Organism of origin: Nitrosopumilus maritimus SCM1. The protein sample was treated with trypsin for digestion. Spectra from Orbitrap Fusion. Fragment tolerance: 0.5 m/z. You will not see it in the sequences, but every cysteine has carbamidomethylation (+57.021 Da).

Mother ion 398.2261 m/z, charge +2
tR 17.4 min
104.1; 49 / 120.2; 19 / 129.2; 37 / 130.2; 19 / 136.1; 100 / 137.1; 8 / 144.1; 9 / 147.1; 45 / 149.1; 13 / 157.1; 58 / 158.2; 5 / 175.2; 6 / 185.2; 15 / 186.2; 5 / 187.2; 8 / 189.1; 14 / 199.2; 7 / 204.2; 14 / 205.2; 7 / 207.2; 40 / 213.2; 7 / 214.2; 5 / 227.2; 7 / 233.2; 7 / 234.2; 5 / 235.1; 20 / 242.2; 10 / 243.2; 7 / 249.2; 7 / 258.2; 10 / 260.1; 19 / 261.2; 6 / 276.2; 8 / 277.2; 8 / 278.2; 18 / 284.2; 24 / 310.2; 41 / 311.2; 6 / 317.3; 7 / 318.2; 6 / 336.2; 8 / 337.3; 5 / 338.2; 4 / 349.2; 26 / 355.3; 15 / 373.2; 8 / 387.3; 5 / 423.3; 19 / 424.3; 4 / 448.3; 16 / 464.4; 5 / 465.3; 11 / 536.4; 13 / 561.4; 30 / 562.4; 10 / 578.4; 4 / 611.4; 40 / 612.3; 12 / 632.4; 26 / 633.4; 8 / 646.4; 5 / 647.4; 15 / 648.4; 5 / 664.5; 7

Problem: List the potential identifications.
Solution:
#1 YALVAMK - confident, 99%

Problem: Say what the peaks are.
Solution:
m/z 147.1: y1
m/z 278.2: y2
m/z 349.2: y3
m/z 448.3: y4
m/z 561.4: y5
m/z 632.4: y6
m/z 235.1: b2
m/z 129.2: y1-H2O
m/z 260.1: y2-H2O
m/z 207.2: a2
m/z 104.1: imm M
m/z 562.4: y5 isotope
m/z 633.4: y6 isotope

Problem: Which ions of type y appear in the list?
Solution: y1, y2, y3, y4, y5 and y6.

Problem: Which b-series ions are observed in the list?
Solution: b2.

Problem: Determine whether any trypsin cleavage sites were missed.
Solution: Missed sites: 0.